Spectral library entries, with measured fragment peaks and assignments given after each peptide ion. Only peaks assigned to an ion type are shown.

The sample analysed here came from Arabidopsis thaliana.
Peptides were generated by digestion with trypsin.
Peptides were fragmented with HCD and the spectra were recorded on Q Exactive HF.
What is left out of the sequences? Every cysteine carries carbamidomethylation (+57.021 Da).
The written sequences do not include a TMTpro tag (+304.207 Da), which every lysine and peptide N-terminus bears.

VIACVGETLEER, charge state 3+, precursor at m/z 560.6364
102.055: 0.19 <E immonium>, 112.087: 0.06 <R-NH3 immonium>, 158.092: 0.12 <y1-NH3>, 159.076: 0.07 <int GE-CO>, 175.119: 0.48 <y1>, 187.071: 0.12 <int GE>, 187.144: 0.08 <int TL-CO>, 215.139: 0.08 <int TL>
243.134: 0.06 <int LE>, 270.108: 0.09 <int GET-H2O>, 287.134: 0.07 <y2-NH3>, 288.118: 0.12 <int GET>, 304.161: 0.37 <y2>, 305.214: 0.25 <tag ion>, 376.287: 0.23 <a1>, 404.282: 1.00 <b1>
433.203: 0.15 <y3>, 489.372: 0.04 <a2>, 517.366: 0.86 <b2>, 546.288: 0.17 <y4>, 588.403: 0.85 <b3>, 647.333: 0.33 <y5>, 720.438: 0.16 <a4>, 748.433: 0.38 <b4>
776.376: 0.12 <y6>, 815.388: 0.13 <y7-H2O>, 833.398: 0.81 <y7>, 932.466: 0.19 <y8>
Match confidence: 99%

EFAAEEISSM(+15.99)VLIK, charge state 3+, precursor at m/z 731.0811
102.055: 0.17 <E immonium>, 120.081: 0.21 <F immonium>, 305.214: 0.38 <tag ion>, 451.319: 1.00 <y1>, 564.403: 0.56 <y2>, 652.362: 0.09 <b3>, 677.490: 0.21 <y3>, 723.402: 0.15 <b4>
852.448: 0.21 <b5>, 981.483: 0.35 <b6>, 1094.582: 0.13 <b7>
Match confidence: 99%

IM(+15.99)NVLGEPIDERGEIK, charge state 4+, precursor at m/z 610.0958
102.056: 0.18 <E immonium>, 171.113: 0.07 <int LG>, 187.072: 0.08 <int GE>, 305.214: 0.18 <tag ion>, 390.304: 0.17 <a1>, 418.298: 1.00 <b1>, 451.320: 0.61 <y1>, 453.788: 0.07 <y5 2+>
501.336: 0.10 <b2-CH4SO>, 518.310: 0.40 <y6 2+>, 564.404: 0.17 <y2>, 565.333: 0.55 <b2>, 575.823: 0.14 <y7 2+>, 615.378: 0.22 <b3-CH4SO>, 632.365: 0.07 <y8 2+>, 651.382: 0.10 <a3>
679.377: 0.98 <b3>, 680.891: 0.54 <y9 2+>, 714.447: 0.08 <b4-CH4SO>, 773.923: 0.44 <y11 2+>, 778.445: 0.28 <b4>, 830.465: 0.31 <y12 2+>
Match confidence: 99%

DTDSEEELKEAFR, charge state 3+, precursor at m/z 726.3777
102.055: 0.22 <E immonium>, 112.087: 0.16 <R-NH3 immonium>, 120.081: 0.15 <F immonium>, 175.119: 1.00 <y1>, 305.214: 0.35 <tag ion>, 393.224: 0.38 <y3>, 420.241: 0.34 <b1>, 522.266: 0.18 <y4>
636.316: 0.57 <b3>, 663.372: 0.18 <y8 2+>, 771.409: 0.46 <y10 2+>, 852.390: 0.21 <b5>, 879.446: 0.28 <y12 2+>, 981.438: 0.17 <b6>, 1110.472: 0.21 <b7>
Match confidence: 99%

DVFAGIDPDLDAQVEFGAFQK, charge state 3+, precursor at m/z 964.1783
101.071: 0.07 <Q immonium>, 120.081: 0.16 <F immonium>, 185.092: 0.05 <int DP-CO>, 187.072: 0.05 <int DA>, 200.103: 0.08 <int AQ>, 200.140: 0.04 <int QV-CO>, 201.123: 0.04 <int ID-CO>, 205.097: 0.04 <int FG>
213.087: 0.30 <int DP>, 228.134: 0.04 <int QV>, 229.119: 0.11 <int ID>, 276.134: 0.08 <int FQ>, 286.140: 0.06 <int GID>, 305.214: 0.11 <tag ion>, 315.130: 0.06 <int DAQ>, 326.171: 0.10 <int IDP>
328.114: 0.20 <int DPD>, 357.177: 0.08 <int QVE>, 420.241: 0.20 <b1>, 441.198: 0.46 <int IDPD>, 451.320: 0.59 <y1>, 512.235: 0.09 <int PDLDA>, 519.310: 0.20 <b2>, 561.369: 0.05 <y2-H2O>
562.352: 0.12 <y2-NH3>, 579.379: 0.32 <y2>, 638.383: 0.04 <a3>, 640.294: 0.11 <int PDLDAQ>, 666.378: 0.33 <b3>, 709.419: 0.03 <y3-NH3>, 726.447: 0.34 <y3>, 737.415: 0.34 <b4>
794.437: 0.48 <b5>, 797.484: 0.13 <y4>, 854.505: 0.31 <y5>, 879.525: 0.10 <a6>, 907.520: 0.51 <b6>, 1001.574: 0.16 <y6>, 1022.547: 1.00 <b7>, 1112.607: 0.03 <y7-H2O>
1130.615: 0.14 <y7>, 1229.685: 0.06 <y8>, 1234.626: 0.13 <b9>, 1462.740: 0.06 <b11>, 1533.776: 0.04 <b12>
Match confidence: 99%

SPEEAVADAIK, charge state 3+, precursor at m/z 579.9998
102.055: 0.12 <E immonium>, 305.214: 0.20 <tag ion>, 392.246: 0.10 <b1>, 427.180: 0.05 <int PEEA>, 451.319: 1.00 <y1>, 547.375: 0.04 <y2-NH3>, 564.404: 0.12 <y2>, 618.337: 0.07 <b3>
747.381: 0.14 <b4>, 750.469: 0.03 <y4>, 818.418: 0.15 <b5>
Match confidence: 99%